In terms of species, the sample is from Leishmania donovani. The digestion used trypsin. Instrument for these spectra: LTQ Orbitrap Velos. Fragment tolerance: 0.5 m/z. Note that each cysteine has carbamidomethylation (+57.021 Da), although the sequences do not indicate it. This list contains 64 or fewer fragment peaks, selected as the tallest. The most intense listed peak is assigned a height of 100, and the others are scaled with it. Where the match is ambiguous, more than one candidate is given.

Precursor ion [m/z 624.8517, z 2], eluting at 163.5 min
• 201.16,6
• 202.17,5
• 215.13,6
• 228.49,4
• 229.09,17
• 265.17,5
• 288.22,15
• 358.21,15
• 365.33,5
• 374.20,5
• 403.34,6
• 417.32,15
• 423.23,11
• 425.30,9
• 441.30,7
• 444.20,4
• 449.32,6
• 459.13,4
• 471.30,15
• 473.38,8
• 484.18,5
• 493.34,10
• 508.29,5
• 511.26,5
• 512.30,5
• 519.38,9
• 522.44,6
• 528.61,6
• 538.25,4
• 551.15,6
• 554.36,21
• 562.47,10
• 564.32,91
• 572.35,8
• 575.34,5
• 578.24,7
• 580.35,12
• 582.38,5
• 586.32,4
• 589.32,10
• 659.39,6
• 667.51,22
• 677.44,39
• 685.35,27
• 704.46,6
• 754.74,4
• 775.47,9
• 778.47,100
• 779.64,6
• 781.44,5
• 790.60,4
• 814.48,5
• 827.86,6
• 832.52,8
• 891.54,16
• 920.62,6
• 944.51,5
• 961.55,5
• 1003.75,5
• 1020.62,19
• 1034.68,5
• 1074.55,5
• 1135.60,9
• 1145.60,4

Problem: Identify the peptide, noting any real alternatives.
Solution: {"IDELTLFELR": "99%"}

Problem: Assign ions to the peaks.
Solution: 201.16 = a2, 229.09 = b2, 288.22 = y2, 358.21 = b3, 417.32 = y3, 471.30 = b4, 554.36 = b5-H2O, 564.32 = y4, 572.35 = b5, 659.39 = y5-H2O, 667.51 = b6-H2O, 677.44 = y5, 685.35 = b6, 778.47 = y6, 779.64 = y6 M+1, 814.48 = b7-H2O, 832.52 = b7, 891.54 = y7, 961.55 = b8, 1020.62 = y8, 1074.55 = b9, 1135.60 = y9

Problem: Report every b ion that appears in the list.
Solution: b2, b3, b4, b5, b6, b7, b8 and b9.

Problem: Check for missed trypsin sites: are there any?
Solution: None present.

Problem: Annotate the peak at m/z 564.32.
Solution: m/z: 564.32 | Ion: y4 | Description: the last 4 residues (FELR), charge 1+